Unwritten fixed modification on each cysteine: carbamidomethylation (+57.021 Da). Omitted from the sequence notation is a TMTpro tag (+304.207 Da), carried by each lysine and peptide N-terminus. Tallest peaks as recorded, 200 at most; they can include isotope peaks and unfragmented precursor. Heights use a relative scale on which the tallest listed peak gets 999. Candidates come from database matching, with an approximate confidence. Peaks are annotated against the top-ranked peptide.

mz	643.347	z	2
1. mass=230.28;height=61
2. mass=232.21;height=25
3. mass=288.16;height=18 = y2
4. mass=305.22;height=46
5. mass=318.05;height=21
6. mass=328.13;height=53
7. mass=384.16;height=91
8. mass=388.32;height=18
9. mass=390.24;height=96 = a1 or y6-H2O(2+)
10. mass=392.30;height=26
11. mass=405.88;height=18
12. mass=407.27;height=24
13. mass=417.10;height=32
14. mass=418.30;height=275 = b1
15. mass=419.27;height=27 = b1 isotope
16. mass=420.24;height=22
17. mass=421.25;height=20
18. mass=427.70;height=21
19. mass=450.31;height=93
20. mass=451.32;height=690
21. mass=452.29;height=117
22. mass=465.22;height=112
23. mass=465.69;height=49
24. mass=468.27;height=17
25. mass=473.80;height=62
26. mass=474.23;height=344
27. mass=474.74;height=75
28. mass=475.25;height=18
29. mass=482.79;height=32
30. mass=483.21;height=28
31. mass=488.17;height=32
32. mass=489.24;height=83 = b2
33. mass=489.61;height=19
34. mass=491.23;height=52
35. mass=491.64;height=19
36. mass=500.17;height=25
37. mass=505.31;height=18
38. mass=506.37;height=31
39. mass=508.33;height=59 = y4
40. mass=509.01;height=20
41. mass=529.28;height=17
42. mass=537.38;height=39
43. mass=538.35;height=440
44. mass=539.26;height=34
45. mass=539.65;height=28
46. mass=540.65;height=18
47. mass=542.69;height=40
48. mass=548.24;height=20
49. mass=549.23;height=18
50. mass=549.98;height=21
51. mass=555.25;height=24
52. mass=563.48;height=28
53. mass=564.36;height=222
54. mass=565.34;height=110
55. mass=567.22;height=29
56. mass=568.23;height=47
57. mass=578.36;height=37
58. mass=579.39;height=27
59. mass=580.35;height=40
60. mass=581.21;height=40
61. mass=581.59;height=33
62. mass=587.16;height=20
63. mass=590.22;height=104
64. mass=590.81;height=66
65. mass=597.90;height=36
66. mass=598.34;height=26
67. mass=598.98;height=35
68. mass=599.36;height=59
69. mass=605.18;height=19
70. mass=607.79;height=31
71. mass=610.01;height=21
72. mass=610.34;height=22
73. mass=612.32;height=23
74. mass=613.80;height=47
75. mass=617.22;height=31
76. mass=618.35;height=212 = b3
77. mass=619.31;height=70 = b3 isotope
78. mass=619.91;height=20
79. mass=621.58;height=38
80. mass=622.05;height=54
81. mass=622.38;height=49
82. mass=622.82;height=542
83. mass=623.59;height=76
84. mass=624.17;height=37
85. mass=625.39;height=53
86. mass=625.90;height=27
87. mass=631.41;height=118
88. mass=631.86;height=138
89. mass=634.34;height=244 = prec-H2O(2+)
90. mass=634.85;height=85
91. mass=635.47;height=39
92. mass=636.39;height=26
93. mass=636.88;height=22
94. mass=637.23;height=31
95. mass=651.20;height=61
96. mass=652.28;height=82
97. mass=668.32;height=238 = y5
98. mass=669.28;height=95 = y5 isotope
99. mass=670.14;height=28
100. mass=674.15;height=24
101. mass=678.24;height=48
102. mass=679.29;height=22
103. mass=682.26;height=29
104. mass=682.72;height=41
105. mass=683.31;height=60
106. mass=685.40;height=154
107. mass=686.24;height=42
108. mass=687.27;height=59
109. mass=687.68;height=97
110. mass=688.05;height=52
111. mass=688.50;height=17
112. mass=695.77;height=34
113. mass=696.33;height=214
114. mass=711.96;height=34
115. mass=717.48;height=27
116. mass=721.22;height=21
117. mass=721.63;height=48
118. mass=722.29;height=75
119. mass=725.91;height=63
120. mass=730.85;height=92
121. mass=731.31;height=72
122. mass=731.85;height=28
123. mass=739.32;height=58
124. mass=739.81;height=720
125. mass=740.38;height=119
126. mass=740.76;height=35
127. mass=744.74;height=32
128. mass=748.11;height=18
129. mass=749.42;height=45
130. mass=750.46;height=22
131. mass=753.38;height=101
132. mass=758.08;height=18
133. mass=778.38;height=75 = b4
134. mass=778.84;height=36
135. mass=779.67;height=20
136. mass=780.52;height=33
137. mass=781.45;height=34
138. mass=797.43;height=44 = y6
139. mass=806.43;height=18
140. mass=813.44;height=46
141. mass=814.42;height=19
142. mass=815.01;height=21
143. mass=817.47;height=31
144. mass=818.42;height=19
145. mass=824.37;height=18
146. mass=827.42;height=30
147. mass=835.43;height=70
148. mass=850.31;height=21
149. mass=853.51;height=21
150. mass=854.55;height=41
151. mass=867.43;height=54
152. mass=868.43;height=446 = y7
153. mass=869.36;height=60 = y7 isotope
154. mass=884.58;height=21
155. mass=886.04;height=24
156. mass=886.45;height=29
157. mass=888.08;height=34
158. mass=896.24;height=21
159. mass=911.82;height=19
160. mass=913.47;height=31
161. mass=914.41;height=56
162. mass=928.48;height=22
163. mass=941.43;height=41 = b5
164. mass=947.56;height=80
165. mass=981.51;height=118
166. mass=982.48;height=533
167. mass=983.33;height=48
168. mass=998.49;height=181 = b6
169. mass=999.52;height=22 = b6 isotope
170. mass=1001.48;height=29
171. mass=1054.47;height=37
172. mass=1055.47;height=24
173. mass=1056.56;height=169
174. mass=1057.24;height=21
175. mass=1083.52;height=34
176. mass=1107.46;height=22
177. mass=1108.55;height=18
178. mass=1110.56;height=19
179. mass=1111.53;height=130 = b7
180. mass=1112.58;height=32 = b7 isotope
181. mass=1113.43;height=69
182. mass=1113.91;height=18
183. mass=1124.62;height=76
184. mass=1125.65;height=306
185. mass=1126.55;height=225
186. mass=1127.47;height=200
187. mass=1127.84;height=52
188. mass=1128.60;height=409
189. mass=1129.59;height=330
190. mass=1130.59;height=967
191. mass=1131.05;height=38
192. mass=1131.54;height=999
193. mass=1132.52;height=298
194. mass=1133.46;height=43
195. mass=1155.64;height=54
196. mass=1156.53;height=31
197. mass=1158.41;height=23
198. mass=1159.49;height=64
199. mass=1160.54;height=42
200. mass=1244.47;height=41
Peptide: LAECYGLR
Conf.: 0.90
Chemical formula: C50[13C]7H93N13[15N]2O16S
Calculated mass: 1284.6821 Da
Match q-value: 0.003
Protein match: Protein-tyrosine kinase 2-beta (PTK2B, Q14289)
Organism: Homo sapiens

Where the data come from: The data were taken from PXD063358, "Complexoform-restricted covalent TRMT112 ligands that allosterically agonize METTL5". Source organism: Homo sapiens. Conditions of this sample: strain: Ramos; material: cells; extract: streptavidin enrichment of probe-labelled proteins (protein-directed ABPP); method: TMT multiplex, MS3, Orbitrap; multiplexed conditions: DMSO or competitors FWG-1A, FWG-1B, FWG-2A, FWG-2B (50 µM, 3 h) followed by alkyne probes FWG-3A, FWG-3B, FWG-4A, FWG-4B (10 µM, 1 h); fraction: 07. Proteolysis was carried out with trypsin. Fragmentation mode: CID. Fragment m/z values are accurate only to about 0.5.